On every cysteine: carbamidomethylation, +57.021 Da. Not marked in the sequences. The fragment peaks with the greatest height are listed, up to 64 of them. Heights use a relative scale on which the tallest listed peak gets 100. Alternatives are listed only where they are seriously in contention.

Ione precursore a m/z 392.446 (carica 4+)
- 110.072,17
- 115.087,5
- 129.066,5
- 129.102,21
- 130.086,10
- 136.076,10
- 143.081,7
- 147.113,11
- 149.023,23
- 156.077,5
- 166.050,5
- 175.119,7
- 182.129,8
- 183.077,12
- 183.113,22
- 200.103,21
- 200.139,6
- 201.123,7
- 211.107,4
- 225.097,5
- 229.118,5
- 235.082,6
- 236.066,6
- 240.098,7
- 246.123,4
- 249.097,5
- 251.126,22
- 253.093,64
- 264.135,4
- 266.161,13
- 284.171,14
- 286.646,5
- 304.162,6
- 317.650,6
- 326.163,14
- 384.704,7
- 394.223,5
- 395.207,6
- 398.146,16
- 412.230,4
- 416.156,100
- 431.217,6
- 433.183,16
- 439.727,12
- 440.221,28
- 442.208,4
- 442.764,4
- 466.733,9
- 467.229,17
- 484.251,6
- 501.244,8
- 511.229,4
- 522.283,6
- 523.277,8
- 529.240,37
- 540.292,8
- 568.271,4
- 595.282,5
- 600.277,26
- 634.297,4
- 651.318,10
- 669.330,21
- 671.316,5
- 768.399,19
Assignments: 147.11 y(1) +K, 284.17 y(2) +H, 412.23 y(3) +Q, 540.29 y(4) +Q, 669.33 y(5) +E, 768.40 y(6) +V, 384.70 y(6)^2, 484.25 y(8)^2 +AQ, 253.09 b(2) +DH, 416.16 b(3) +Y, 529.24 b(4) +I, 600.28 b(5) +A, 671.32 b(6) +A, 129.10 y(1)-H2O, 130.09 y(1)-NH3, 266.16 y(2)-H2O, 394.22 y(3)-H2O, 395.21 y(3)-NH3, 651.32 y(5)-H2O, 326.16 y(5)-H2O^2, 439.73 y(7)-H2O^2, 440.22 y(7)-NH3^2, 235.08 b(2)-H2O, 398.15 b(3)-H2O, 511.23 b(4)-H2O, 225.10 a(2), 501.24 a(4), 115.09 int. AA-CO, 143.08 int. AA, 200.10 int. AQ, 201.12 int. VE-CO, 211.11 int. VE-H2O, 229.12 int. VE, 110.07 H immonium, 136.08 Y immonium
Likeliest peptide: DHYIAAQVEQQHK (0.99)
Formula: C68H103N21O22 | Cleavages seen: 11 of 12 | From protein: Cyclin-T2 (CCNT2, O60583) | Location: 454-466 | Organism: Homo sapiens | Measured neutral mass: 1565.755 Da | Order taken from the database: D1-H2

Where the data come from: Sample organism: Homo sapiens. The enzyme used for digestion was trypsin. The fragmentation method was HCD.